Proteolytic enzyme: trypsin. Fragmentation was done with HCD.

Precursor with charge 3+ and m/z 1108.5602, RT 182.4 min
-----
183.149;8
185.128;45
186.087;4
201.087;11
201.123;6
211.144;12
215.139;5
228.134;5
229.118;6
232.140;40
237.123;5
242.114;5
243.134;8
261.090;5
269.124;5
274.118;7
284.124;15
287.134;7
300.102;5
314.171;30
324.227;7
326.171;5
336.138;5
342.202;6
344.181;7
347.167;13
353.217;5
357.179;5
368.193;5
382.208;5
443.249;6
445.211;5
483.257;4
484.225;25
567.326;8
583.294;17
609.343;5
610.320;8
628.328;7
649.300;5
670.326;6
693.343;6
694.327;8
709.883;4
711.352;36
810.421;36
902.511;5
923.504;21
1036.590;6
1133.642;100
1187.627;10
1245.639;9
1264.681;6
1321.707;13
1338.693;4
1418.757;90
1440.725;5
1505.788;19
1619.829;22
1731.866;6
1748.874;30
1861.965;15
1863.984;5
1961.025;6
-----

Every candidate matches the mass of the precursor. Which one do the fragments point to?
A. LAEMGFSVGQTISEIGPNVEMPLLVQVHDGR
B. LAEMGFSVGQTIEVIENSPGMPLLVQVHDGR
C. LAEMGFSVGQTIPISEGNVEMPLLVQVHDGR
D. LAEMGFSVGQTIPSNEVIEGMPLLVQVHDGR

Answer: B

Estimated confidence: 0.99
Fragment matches: PL-CO internal at 183.15 | b2 at 185.13 | GQ internal at 186.09 | AE internal at 201.09 | EV-CO internal at 201.12 | PL internal at 211.14 | TI internal at 215.14 | VQ internal at 228.13 | EV internal at 229.12 | y2 at 232.14 | SPG internal at 242.11 | IE internal at 243.13 | EM internal at 261.09 | GQT-H2O internal at 269.12 | GQT internal at 287.13 | b3 at 314.17 | PLL internal at 324.23 | TIE-H2O internal at 326.17 | MGF internal at 336.14 | IEV internal at 342.20 | TIE internal at 344.18 | y3 at 347.17 | IEN internal at 357.18 | TIEV internal at 443.25 | b4 at 445.21 | y4 at 484.23 | y10^2 at 567.33 | y5 at 583.29 | PGMPLL internal at 609.34 | b6 at 649.30 | y6-H2O at 693.34 | y6-NH3 at 694.33 | y13^2 at 709.88 | y6 at 711.35 | y7 at 810.42 | y8 at 923.50 | y9 at 1036.59 | y10 at 1133.64 | y11 at 1264.68 | y12 at 1321.71 | y13 at 1418.76 | y14 at 1505.79 | y15 at 1619.83 | y16 at 1748.87 | y17 at 1861.97 | y18 at 1961.03